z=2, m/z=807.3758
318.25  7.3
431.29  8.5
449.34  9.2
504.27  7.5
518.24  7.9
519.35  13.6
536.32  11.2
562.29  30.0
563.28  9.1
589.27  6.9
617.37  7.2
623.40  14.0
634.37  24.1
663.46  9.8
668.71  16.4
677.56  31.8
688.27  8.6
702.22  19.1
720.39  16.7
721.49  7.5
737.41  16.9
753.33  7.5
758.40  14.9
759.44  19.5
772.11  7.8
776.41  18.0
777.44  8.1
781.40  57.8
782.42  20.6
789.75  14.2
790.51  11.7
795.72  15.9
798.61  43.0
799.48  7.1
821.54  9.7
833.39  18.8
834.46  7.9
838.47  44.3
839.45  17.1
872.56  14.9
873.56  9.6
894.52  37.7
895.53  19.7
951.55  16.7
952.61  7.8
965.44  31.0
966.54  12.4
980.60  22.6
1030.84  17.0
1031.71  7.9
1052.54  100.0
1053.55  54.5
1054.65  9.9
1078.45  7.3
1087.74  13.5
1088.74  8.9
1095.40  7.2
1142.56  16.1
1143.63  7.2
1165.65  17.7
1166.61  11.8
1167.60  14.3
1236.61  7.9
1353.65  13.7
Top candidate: MDMAISALFDGDLSK - fairly confident
Elemental formula: C69H112N16O24S2
Monoisotopic mass: 1612.7477 Da
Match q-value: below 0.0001
Residues the ladder does not order: M1-M3, G11-K15
Ion assignments: y5 at 519.35, y6 +D at 634.37, y7 +F at 781.40, y8 +L at 894.52, y9 +A at 965.44, y10 +S at 1052.54, y11 +I at 1165.65, y12 +A at 1236.61, b4 at 449.34, b5 +I at 562.29, b7 +SA at 720.39, b8 +L at 833.39, b9 +F at 980.60, b10 +D at 1095.40, y6-NH3 at 617.37, prec-H2O++ at 798.61, b5 M+1 at 563.28, b7 M+1 at 721.49, y7 M+1 at 782.42, b8 M+1 at 834.46, y8 M+1 at 895.53, y9 M+1 at 966.54, y10 M+1 at 1053.55, y11 M+1 at 1166.61

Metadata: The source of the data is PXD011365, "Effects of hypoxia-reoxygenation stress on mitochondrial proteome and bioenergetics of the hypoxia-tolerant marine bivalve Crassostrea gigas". The sample comes from Magallana gigas. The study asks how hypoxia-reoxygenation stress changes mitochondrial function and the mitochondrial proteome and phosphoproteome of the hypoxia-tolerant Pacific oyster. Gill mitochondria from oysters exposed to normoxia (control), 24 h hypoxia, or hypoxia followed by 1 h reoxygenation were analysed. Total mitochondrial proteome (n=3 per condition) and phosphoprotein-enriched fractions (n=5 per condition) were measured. Conditions of this sample: material: gill mitochondria; extract: phosphoprotein-enriched mitochondrial proteins. enzyme=trypsin. Fragment tolerance: 0.5 m/z.